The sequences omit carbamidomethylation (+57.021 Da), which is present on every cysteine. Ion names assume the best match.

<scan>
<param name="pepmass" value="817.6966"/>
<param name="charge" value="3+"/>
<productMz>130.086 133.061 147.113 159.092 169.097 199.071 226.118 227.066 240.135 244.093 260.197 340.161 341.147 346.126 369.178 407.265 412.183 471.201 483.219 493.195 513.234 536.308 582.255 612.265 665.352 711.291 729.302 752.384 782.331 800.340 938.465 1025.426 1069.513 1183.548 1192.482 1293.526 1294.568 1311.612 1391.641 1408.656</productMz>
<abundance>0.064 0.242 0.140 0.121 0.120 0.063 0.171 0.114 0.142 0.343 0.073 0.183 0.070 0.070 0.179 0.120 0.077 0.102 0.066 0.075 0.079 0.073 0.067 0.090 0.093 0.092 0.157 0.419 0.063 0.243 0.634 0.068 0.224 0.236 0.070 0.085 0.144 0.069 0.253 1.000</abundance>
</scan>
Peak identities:
130.086 → y1-NH3
147.113 → y1
159.092 → imm W
169.097 → int(PA)
226.118 → int(QP)
227.066 → b2-NH3
240.135 → int(PAA)
244.093 → b2
260.197 → y2
340.161 → int(PQN)
341.147 → b3
346.126 → int(SEE)
369.178 → int(PAAE)
407.265 → y3
412.183 → b4
471.201 → int(PQNM)
483.219 → b5
493.195 → int(SEEF)
513.234 → int(PAAEGS)
536.308 → y4
612.265 → b6
665.352 → y5
752.384 → y6
938.465 → y7
1025.426 → b11-H2O
1069.513 → y8
1183.548 → y9
1294.568 → y10-NH3
1311.612 → y10
1391.641 → y11-NH3
1408.656 → y11
Ranking: {"DQPAAEGSSEAPQNMWSEEFIK": "99%"}
Chemical formula: C105H155N27O39S; Precursor mass error: -0.7 ppm; Intensity explained: 84%; Bonds covered: 16 of 21; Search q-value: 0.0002; From protein: Peroxin-19 (LOC113502380, A0A7E5WH76); Species: Trichoplusia ni; Measured neutral mass: 2450.068 Da; Order not shown by the fragments: D1-Q2, G7-A11

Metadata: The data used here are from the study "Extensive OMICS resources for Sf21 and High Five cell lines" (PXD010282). The study's record names Spodoptera frugiperda and Trichoplusia ni. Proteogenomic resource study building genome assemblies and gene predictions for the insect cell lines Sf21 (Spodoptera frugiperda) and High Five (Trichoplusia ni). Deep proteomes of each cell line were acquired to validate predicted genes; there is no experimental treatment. Sample details: strain: High Five; material: cells; extract: tryptic peptides, high pH reversed-phase prefractionated; method: MaxQuant Andromeda peak list, HCD FTMS. Protease used: trypsin. These are deconvoluted peaks, so an ion of higher charge, the precursor included, can appear at its 1+ m/z.